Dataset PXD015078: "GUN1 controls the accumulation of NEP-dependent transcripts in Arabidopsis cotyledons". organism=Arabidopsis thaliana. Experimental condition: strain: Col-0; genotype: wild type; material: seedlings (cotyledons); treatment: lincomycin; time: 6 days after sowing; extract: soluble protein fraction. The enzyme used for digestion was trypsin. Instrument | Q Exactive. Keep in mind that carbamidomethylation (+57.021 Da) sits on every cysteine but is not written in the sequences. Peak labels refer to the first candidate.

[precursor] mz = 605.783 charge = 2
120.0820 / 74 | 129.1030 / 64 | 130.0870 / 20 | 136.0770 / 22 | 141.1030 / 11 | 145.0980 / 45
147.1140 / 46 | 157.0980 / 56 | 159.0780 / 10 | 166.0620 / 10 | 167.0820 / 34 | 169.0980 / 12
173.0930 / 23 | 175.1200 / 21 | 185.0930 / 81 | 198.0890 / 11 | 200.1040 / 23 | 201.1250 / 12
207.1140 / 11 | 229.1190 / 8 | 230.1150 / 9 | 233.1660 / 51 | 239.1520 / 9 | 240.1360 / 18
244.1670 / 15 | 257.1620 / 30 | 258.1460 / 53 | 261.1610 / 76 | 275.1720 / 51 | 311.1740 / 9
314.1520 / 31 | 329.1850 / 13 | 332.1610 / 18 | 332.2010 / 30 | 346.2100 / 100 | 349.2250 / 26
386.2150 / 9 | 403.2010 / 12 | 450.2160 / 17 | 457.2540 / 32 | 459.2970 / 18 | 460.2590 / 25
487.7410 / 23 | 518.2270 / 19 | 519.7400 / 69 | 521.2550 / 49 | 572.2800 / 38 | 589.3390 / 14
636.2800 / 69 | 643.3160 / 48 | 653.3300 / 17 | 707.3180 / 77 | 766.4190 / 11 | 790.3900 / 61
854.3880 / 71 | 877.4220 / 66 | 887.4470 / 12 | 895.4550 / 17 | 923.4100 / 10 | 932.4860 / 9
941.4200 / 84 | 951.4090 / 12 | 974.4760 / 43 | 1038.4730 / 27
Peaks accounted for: 175.1200 (y1), 450.2160 (y4), 521.2550 (y5), 636.2800 (y6), 707.3180 (y7), 854.3880 (y8), 941.4200 (y9), 1038.4730 (y10), 519.7400 (y10 2+), 173.0930 (b2), 386.2150 (y4-CH4SO), 457.2540 (y5-CH4SO), 572.2800 (y6-CH4SO), 643.3160 (y7-CH4SO), 790.3900 (y8-CH4SO), 877.4220 (y9-CH4SO), 923.4100 (y9-H2O), 974.4760 (y10-CH4SO), 487.7410 (y10-CH4SO 2+), 145.0980 (a2), 314.1520 (internal PSF-H2O), 332.1610 (internal PSF), 403.2010 (internal APSF), 518.2270 (internal PSFAD), 120.0820 (imm. F)
Ranked matches:
1. TAPSFADAAM(ox)GR (prob. 99%)
PTMs: oxidation on M10
Formula: C50H79N15O18S
Theoretical neutral mass: 1209.5448 Da
Bonds covered: 8 of 11
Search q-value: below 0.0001
Neutral mass: 1209.551 Da
Stretches of unproven order: T1-A2, A9-G11